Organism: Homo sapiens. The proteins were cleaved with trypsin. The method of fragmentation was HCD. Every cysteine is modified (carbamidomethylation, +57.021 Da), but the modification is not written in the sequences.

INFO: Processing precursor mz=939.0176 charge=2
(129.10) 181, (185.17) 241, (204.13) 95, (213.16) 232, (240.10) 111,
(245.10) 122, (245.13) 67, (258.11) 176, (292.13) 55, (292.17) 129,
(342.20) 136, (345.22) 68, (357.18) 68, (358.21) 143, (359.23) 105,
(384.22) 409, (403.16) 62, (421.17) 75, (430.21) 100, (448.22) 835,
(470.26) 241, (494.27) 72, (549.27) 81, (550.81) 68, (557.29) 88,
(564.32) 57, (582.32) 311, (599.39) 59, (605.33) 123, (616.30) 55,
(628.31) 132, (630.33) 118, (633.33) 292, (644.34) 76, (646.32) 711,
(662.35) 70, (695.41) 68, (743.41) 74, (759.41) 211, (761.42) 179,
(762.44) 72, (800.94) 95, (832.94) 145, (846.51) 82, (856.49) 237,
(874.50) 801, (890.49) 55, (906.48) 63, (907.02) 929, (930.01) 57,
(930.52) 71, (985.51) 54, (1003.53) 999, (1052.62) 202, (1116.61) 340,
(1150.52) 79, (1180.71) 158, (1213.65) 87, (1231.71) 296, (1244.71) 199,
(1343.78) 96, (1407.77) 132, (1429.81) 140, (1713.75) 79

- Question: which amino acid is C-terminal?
  Lysine [K].

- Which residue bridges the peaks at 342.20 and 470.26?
  The peaks are 128.06 apart, matching glutamine (Q) with residue mass 128.06.

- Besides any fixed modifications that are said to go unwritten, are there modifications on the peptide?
  Yep: oxidation on M14.

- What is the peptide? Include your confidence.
  LVEQYKLPFLPTPM[Oxidation]GK (prob. 99%)

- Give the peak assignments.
    129.10 y(1)-H2O+
  185.17 a(2)+
  204.13 y(2)+
  213.16 b(2)+
  240.10 internal EQ-H2O
  245.10 internal PM[Oxidation]
  245.13 internal PF
  258.11 internal EQ
  292.13 internal QY
  292.17 internal YK
  342.20 b(3)+
  357.18 internal VEQ
  358.21 internal LPF
  384.22 y(4)-CH4SO+
  421.17 internal EQY
  430.21 y(4)-H2O+
  448.22 y(4)+
  470.26 b(4)+
  549.27 y(5)+
  550.81 b(9)-H2O++
  582.32 y(6)-CH4SO+
  605.33 a(5)+
  616.30 b(5)-NH3+
  628.31 y(6)-H2O+
  633.33 b(5)+
  646.32 y(6)+
  695.41 y(7)-CH4SO+
  743.41 b(6)-H2O+
  759.41 y(7)+
  761.42 b(6)+
  800.94 y(14)-CH4SO++
  832.94 y(14)++
  846.51 a(7)+
  856.49 b(7)-H2O+
  874.50 b(7)+
  906.48 y(8)+
  907.02 p-CH4SO++
  930.01 p-H2O++
  930.52 p-H2O++ M+1
  985.51 y(9)-H2O+
  1003.53 y(9)+
  1052.62 y(10)-CH4SO+
  1116.61 y(10)+
  1180.71 y(11)-CH4SO+
  1231.71 b(10)+
  1244.71 y(11)+
  1343.78 y(12)-CH4SO+
  1407.77 y(12)+
  1429.81 b(12)+

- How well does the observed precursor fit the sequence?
  The calculated value is m/z 939.0157, and the resulting error is +2.0 ppm.

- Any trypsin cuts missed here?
  n = 1; after K6.